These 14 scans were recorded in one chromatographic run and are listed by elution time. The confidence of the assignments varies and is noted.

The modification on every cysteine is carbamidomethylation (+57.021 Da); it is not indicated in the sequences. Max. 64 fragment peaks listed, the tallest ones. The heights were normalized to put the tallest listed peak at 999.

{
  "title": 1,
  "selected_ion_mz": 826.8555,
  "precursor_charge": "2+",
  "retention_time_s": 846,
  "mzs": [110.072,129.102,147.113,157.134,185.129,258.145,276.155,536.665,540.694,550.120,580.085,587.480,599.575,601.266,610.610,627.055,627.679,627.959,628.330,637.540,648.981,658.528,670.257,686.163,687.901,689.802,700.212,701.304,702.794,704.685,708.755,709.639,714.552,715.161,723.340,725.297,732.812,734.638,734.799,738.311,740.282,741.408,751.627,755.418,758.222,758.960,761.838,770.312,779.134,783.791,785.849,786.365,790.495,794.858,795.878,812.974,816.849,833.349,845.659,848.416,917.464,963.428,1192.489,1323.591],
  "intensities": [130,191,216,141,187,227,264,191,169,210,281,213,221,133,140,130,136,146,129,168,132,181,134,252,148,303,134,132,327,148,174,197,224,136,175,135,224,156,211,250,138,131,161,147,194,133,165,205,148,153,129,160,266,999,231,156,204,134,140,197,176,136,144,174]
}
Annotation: [(147.113, "y1 +K"), (276.155, "y2 +E"), (848.416, "y7"), (963.428, "y8 +D"), (1192.489, "y10 +ND"), (734.799, "y12^2 +M[+15.9949]E"), (770.312, "y13^2 +A"), (185.129, "b2 +IA"), (129.102, "y1-H2O"), (258.145, "y2-H2O"), (702.794, "y12-CH4SO^2"), (738.311, "y13-CH4SO^2"), (157.134, "a2"), (794.858, "p-CH4SO^2")]
Proposed sequence: IAM[+15.9949]ENDDGRTEEEK
Posterior probability: 0.99
Molecular formula: C64H105N19O30S
Error: -1.9 ppm
Intensity explained: 30%
Source protein: Ataxin-2-like protein (Atxn2l, Q7TQH0)

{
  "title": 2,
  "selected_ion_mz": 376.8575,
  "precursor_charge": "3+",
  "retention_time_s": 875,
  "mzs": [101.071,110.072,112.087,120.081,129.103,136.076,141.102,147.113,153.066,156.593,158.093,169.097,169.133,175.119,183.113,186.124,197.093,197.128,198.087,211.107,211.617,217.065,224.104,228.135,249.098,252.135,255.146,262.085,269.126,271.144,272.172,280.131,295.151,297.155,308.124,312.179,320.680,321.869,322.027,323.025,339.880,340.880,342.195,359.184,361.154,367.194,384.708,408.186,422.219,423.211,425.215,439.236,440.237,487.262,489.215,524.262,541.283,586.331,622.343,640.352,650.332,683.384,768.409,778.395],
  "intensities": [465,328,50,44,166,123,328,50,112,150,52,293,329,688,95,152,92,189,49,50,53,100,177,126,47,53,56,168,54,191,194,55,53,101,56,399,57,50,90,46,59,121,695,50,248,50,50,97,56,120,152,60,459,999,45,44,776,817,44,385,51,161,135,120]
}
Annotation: [(175.119, "y1 +R"), (312.179, "y2 +H"), (156.593, "y2^2"), (440.237, "y3 +Q"), (541.283, "y4 +T"), (271.144, "y4^2"), (640.352, "y5 +V"), (320.680, "y5^2"), (768.409, "y6 +Q"), (384.708, "y6^2"), (262.085, "b2 +M[+15.9949]N"), (361.154, "b3 +V"), (489.215, "b4 +Q"), (158.093, "y1-NH3"), (295.151, "y2-NH3"), (423.211, "y3-NH3"), (524.262, "y4-NH3"), (622.343, "y5-H2O"), (198.087, "b2-CH4SO"), (297.155, "b3-CH4SO"), (425.215, "b4-CH4SO"), (101.071, "Imm-Q"), (110.072, "Imm-H"), (112.087, "Imm-R-NH3")]
Proposed sequence: M[+15.9949]NVQVTQHR
Posterior probability: 0.99
Molecular formula: C45H77N17O15S
Error: +0.1 ppm
Intensity explained: 44%

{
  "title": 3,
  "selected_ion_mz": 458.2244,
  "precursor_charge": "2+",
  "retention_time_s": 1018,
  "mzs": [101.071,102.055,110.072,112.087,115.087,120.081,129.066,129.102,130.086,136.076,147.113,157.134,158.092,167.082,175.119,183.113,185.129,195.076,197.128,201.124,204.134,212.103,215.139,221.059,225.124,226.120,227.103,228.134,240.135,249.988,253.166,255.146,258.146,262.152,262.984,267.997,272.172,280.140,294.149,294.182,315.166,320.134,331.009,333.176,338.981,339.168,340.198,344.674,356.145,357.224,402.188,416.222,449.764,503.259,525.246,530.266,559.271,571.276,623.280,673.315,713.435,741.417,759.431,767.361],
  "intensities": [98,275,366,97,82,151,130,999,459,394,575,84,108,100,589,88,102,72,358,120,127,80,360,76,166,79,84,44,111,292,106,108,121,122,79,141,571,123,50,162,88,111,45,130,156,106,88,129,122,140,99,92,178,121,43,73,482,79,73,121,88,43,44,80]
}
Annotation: [(147.113, "y1 +K"), (204.134, "y2 +G"), (333.176, "y3 +E"), (559.271, "y5 +PE"), (280.140, "y5^2"), (673.315, "y6 +N"), (129.102, "y1-H2O"), (130.086, "y1-NH3"), (315.166, "y3-H2O"), (225.124, "b2-H2O"), (339.168, "b3-H2O"), (102.055, "a1"), (215.139, "a2"), (356.145, "int PEE")]
Proposed sequence: ELNPEEGK
Posterior probability: 0.99
Molecular formula: C38H62N10O16
Error: -0.3 ppm
Intensity explained: 38%
Source protein: Microtubule-actin cross-linking factor 1, isoforms 6/7 (Macf1, Q69ZZ9)

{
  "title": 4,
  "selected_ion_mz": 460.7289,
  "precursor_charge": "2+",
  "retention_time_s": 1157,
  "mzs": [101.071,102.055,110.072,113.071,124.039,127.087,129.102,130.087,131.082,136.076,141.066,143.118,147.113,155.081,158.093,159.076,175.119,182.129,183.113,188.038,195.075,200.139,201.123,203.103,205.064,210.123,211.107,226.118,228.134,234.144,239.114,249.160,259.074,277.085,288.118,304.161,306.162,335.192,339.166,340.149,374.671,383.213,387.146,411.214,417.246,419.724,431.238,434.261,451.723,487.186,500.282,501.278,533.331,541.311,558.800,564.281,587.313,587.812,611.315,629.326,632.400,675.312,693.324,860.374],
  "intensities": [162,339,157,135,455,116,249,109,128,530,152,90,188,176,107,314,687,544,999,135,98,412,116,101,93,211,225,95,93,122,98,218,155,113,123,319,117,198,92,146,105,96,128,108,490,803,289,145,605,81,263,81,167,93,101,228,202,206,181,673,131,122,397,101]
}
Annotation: [(175.119, "y1 +R"), (304.161, "y2 +E"), (417.246, "y3 +L"), (564.281, "y4 +M[+15.9949]"), (693.324, "y5 +E"), (228.134, "b2 +QV"), (158.093, "y1-NH3"), (500.282, "y4-CH4SO"), (629.326, "y5-CH4SO"), (675.312, "y5-H2O"), (210.123, "b2-H2O"), (211.107, "b2-NH3"), (339.166, "b3-H2O"), (340.149, "b3-NH3"), (487.186, "b4-NH3"), (101.071, "a1"), (200.139, "a2"), (451.723, "p-H2O^2"), (102.055, "Imm-E")]
Proposed sequence: QVEM[+15.9949]LER
Posterior probability: 0.99
Molecular formula: C37H65N11O14S
Error: -0.1 ppm
Intensity explained: 38%
Source protein: IQ motif and SEC7 domain-containing protein 1 (Iqsec1, Q8R0S2)

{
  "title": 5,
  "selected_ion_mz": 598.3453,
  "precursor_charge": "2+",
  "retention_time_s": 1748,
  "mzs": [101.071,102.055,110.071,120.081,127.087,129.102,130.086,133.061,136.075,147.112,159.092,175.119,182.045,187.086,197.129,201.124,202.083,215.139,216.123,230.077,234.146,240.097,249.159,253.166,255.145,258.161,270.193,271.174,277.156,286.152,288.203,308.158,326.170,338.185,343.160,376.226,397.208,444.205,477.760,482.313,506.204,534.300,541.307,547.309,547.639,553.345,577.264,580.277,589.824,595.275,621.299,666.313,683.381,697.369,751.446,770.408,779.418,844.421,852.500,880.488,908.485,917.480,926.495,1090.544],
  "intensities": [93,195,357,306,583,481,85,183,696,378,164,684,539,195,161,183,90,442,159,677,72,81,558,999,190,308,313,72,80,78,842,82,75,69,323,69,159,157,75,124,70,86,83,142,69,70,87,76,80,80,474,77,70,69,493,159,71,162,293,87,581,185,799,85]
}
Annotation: [(175.119, "y1 +R"), (288.203, "y2 +I"), (926.495, "y8"), (270.193, "b2 +LR"), (553.345, "b5 +PVS"), (908.485, "b8 +PEE"), (271.174, "y2-NH3"), (253.166, "b2-NH3"), (880.488, "a8"), (589.824, "p-NH3^2"), (102.055, "Imm-E")]
Proposed sequence: LRPVSPEEIR
Posterior probability: 0.90
Molecular formula: C52H90N16O16
Error: +3.3 ppm
Intensity explained: 30%
Source protein: Protein spire homolog 1 (Spire1, Q52KF3)
Looks chimeric with: NDITPLHVASK, charge 2, m/z 597.83; its peaks: y1 147.112, b2 230.077, y2 234.146, b3 343.160, y5 541.307, y7 751.446, y8 852.500

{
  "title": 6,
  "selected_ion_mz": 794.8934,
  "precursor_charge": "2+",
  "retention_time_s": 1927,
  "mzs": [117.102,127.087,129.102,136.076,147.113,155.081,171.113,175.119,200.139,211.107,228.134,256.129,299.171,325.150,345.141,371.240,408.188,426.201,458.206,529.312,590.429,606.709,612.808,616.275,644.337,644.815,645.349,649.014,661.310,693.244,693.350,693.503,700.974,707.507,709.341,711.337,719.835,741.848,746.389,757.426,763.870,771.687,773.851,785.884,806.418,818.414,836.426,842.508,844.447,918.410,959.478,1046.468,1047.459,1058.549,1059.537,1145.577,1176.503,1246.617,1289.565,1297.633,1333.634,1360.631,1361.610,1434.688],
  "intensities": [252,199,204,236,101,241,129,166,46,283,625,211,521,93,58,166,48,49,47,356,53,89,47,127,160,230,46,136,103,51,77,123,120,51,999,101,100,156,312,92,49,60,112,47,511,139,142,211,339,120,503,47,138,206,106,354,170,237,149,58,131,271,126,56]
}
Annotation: [(175.119, "y1 +R"), (371.240, "y3 +PV"), (529.312, "y5 +GT"), (644.337, "y6 +D"), (757.426, "y7 +I"), (844.447, "y8 +S"), (959.478, "y9 +D"), (1058.549, "y10 +V"), (1145.577, "y11 +S"), (1246.617, "y12 +T"), (1434.688, "y14 +TS"), (155.081, "b2 +GP"), (256.129, "b3 +T"), (709.341, "y14-NH3^2"), (325.150, "b4-H2O"), (426.201, "b5-H2O"), (127.087, "a2"), (228.134, "a3"), (785.884, "p-H2O^2")]
Proposed sequence: GPTSTSVDSIDGTPVR
Posterior probability: 0.99
Molecular formula: C65H109N19O27
Error: -1.1 ppm
Intensity explained: 44%
Source protein: Regulation of nuclear pre-mRNA domain-containing protein 2 (Rprd2, Q6NXI6)

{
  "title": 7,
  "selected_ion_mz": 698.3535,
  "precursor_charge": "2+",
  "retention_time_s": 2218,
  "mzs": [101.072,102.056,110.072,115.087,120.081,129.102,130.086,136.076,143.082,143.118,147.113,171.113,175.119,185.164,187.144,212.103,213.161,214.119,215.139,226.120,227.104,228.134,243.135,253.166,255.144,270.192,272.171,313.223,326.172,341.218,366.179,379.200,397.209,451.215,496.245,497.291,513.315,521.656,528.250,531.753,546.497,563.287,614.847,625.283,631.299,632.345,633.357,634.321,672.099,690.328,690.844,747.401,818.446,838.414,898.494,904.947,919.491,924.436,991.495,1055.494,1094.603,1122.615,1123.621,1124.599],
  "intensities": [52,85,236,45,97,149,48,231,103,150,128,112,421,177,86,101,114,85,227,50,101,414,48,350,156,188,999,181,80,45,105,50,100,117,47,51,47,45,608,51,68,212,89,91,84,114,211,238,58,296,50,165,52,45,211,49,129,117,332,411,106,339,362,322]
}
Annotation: [(175.119, "y1 +R"), (690.328, "y6"), (451.215, "y8^2 +PN"), (1055.494, "y10 +PG"), (528.250, "y10^2"), (171.113, "b2 +GL"), (228.134, "b3 +G"), (341.218, "b4 +L"), (991.495, "y10-CH4SO"), (143.118, "a2"), (313.223, "a4"), (366.179, "int PGPN")]
Proposed sequence: GLGLPGPNPSPM[+15.9949]SR
Posterior probability: 0.90
Molecular formula: C59H98N18O19S
Error: -3.7 ppm
Intensity explained: 30%
Source protein: Decreased expression in renal and prostate cancer protein (Derpc, P0CG14)

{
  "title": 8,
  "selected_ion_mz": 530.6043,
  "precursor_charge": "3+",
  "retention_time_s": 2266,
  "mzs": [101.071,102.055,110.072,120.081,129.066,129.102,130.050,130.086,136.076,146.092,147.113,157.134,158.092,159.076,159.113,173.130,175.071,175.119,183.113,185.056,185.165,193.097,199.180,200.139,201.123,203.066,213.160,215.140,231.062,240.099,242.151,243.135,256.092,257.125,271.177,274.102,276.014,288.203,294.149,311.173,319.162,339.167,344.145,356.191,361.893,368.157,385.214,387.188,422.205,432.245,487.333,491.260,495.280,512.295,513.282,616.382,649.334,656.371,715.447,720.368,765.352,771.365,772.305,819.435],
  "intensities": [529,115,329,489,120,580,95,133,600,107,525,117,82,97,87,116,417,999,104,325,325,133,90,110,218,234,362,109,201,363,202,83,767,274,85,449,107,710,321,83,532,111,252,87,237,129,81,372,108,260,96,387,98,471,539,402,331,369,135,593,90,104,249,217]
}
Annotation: [(147.113, "y1 +K"), (294.149, "y2 +M[+15.9949]"), (422.205, "y3 +Q"), (649.334, "y5 +NL"), (720.368, "y6 +A"), (819.435, "y7 +V"), (203.066, "b2 +DS"), (274.102, "b3 +A"), (387.188, "b4 +I"), (771.365, "b7 +QQQ"), (129.102, "y1-H2O"), (130.086, "y1-NH3"), (656.371, "y6-CH4SO"), (185.056, "b2-H2O"), (256.092, "b3-H2O"), (175.071, "a2"), (356.191, "int QQV"), (101.071, "Imm-Q")]
Proposed sequence: DSAIQQQVANLQM[+15.9949]K
Posterior probability: 0.99
Molecular formula: C65H112N20O24S
Error: +2.0 ppm
Intensity explained: 37%
Source protein: Cytoplasmic dynein 1 heavy chain 1 (Dync1h1, Q9JHU4)

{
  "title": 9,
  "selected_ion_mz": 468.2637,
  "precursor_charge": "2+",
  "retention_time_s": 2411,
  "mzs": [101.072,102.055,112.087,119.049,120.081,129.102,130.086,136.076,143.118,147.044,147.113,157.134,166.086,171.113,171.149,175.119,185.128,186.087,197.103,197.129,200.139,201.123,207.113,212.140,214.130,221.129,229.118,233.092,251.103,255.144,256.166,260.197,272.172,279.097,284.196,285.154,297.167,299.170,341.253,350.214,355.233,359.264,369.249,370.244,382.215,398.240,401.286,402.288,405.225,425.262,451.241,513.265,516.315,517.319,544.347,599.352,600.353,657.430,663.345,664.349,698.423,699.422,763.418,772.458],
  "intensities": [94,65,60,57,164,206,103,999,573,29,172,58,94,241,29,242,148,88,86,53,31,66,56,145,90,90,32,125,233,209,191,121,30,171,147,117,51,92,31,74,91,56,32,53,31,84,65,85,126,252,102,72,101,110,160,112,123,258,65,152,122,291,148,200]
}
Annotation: [(147.113, "y1 +K"), (260.197, "y2 +I"), (359.264, "y3 +V"), (544.347, "y5 +GQ"), (657.430, "y6 +L"), (772.458, "y7 +D"), (279.097, "b2 +YD"), (129.102, "y1-H2O"), (130.086, "y1-NH3"), (341.253, "y3-H2O"), (251.103, "a2"), (285.154, "int GQV"), (299.170, "int LGQ"), (398.240, "int LGQV"), (101.072, "Imm-Q"), (136.076, "Imm-Y")]
Proposed sequence: YDLGQVIK
Posterior probability: 0.99
Molecular formula: C43H70N10O13
Error: +0.5 ppm
Intensity explained: 36%
Source protein: CaM kinase-like vesicle-associated protein (Camkv, Q3UHL1)

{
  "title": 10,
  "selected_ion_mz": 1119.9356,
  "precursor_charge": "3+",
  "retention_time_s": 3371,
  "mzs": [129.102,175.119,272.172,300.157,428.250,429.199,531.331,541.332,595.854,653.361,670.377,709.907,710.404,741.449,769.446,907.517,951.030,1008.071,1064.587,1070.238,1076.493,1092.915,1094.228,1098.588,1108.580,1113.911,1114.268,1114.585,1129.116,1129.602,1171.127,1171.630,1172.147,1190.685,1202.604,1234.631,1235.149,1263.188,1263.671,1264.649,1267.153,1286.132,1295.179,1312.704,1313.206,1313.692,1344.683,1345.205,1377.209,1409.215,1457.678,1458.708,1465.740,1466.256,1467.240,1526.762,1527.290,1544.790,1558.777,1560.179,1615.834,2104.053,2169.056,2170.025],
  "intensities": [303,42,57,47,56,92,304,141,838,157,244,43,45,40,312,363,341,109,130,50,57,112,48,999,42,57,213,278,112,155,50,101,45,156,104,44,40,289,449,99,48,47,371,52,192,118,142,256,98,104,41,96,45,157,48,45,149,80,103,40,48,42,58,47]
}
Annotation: [(175.119, "y1 +R"), (272.172, "y2 +P"), (531.331, "y9^2"), (1190.685, "y10 +E"), (595.854, "y10^2"), (653.361, "y11^2 +D"), (709.907, "y12^2 +I"), (907.517, "y16^2"), (951.030, "y17^2 +S"), (1064.587, "y19^2 +NI"), (1129.116, "y20^2 +E"), (1295.179, "y23^2 +GQM[+15.9949]"), (1409.215, "y25^2 +EV"), (1558.777, "y28^2 +GEL"), (428.250, "b4"), (541.332, "b5 +L"), (670.377, "b6 +E"), (769.446, "b7 +V"), (1526.762, "b14-H2O"), (741.449, "a7"), (1113.911, "p-H2O^3"), (1114.268, "p-NH3^3"), (300.157, "int IGE"), (429.199, "int GELE"), (710.404, "y12^2 13C")]
Proposed sequence: KIGELEVGQM[+15.9949]ENISPGQIIDEPIRPVNIPR
Posterior probability: 0.99
Molecular formula: C146H245N41O47S
Error: +2.6 ppm
Intensity explained: 46%
Source protein: Unconventional myosin-Va (Myo5a, Q99104)

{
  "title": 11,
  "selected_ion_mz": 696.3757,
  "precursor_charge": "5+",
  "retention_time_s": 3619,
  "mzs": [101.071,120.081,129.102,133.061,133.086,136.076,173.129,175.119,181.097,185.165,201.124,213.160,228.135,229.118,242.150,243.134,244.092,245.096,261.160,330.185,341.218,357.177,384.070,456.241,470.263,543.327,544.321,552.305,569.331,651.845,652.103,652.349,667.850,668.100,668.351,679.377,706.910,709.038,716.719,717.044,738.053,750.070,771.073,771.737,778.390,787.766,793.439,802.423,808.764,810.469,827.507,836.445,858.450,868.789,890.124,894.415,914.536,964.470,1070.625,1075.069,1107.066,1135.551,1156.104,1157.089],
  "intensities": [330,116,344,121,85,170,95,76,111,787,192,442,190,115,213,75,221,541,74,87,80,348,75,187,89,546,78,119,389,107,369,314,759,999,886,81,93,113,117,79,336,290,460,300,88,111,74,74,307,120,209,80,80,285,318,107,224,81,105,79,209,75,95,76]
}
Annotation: [(175.119, "y1 +R"), (543.327, "y5"), (827.507, "y8 +GVK"), (914.536, "y9 +S"), (1070.625, "y11 +GV"), (706.910, "y14^2 +TIQ"), (709.038, "y20^3"), (738.053, "y21^3 +S"), (1156.104, "y22^2 +V"), (771.073, "y22^3"), (808.764, "y23^3 +I"), (890.124, "y25^3 +PM[+15.9949]"), (213.160, "b2 +VL"), (456.241, "b4 +EN"), (569.331, "b5 +I"), (810.469, "b7 +LQ"), (552.305, "b5-NH3"), (793.439, "b7-NH3"), (185.165, "a2"), (341.218, "int NIL"), (357.177, "int LEN"), (470.263, "int LENI"), (101.071, "Imm-Q")]
Proposed sequence: VLENILQPM[+15.9949]IVSGM[+15.9949]LEHETIQGVSGVKPTGLR
Posterior probability: 0.90
Molecular formula: C151H257N41O48S2
Error: +1.4 ppm
Intensity explained: 41%
Source protein: Unconventional myosin-Va (Myo5a, Q99104)

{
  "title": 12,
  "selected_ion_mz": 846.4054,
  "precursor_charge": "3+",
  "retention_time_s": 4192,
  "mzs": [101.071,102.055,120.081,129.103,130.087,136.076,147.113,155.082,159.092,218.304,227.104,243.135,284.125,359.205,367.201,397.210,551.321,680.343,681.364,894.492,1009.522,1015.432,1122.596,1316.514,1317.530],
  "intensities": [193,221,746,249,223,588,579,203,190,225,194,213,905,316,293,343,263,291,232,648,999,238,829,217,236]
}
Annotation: [(147.113, "y1 +K"), (367.201, "y3 +GY"), (551.321, "y5 +AL"), (894.492, "y8 +TLE"), (1009.522, "y9 +D"), (1122.596, "y10 +L"), (155.082, "b2 +GP"), (284.125, "b3 +E"), (397.210, "b4 +L"), (1015.432, "b10"), (1316.514, "b13 +EGD"), (129.103, "y1-H2O"), (130.087, "y1-NH3"), (227.104, "int PE"), (243.135, "int EL"), (102.055, "Imm-E"), (136.076, "Imm-Y")]
Proposed sequence: GPELGPETSM[+15.9949]EGDVLDTLEALGYK
Posterior probability: 0.90
Molecular formula: C109H173N25O42S
Error: +2.1 ppm
Intensity explained: 75%
Source protein: Protein FAM98B (Fam98b, Q80VD1)

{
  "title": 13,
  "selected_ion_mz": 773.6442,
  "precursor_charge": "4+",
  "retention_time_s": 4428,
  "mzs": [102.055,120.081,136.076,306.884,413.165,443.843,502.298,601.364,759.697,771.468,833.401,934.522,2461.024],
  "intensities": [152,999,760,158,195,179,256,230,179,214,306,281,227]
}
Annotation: [(502.298, "y5"), (601.364, "y6 +V"), (771.468, "y8 +GI"), (934.522, "y9 +Y"), (833.401, "b7"), (413.165, "int PADE"), (102.055, "Imm-E"), (120.081, "Imm-F"), (136.076, "Imm-Y")]
Proposed sequence: KM[+15.9949]DVTIEPSEEPLFPADELYGIVGANLK
Posterior probability: 0.60

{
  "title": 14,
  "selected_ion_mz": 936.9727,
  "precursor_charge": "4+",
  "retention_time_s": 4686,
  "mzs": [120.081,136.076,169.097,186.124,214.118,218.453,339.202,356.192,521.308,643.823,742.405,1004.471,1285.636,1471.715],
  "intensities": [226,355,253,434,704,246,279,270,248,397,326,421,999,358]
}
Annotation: [(1004.471, "y8"), (1285.636, "y11 +PAL"), (214.118, "b2 +NV"), (742.405, "b8"), (186.124, "a2"), (169.097, "int PA"), (339.202, "int IPQ"), (120.081, "Imm-F"), (136.076, "Imm-Y")]
Proposed sequence: NVTASGVIPQISLIM[+15.9949]GPCAGGAVYSPALTDFTFM[+15.9949]VK
Posterior probability: 0.60

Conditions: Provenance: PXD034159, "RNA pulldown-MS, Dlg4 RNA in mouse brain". Sample origin: Mus musculus. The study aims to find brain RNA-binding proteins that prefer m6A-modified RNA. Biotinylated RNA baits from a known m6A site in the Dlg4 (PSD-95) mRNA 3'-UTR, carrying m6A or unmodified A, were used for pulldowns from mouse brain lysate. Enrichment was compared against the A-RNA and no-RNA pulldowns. Sample conditions: material: brain lysate; extract: RNA pulldown eluate (biotin elution). The digesting enzyme was trypsin. The instrument used was Q Exactive HF.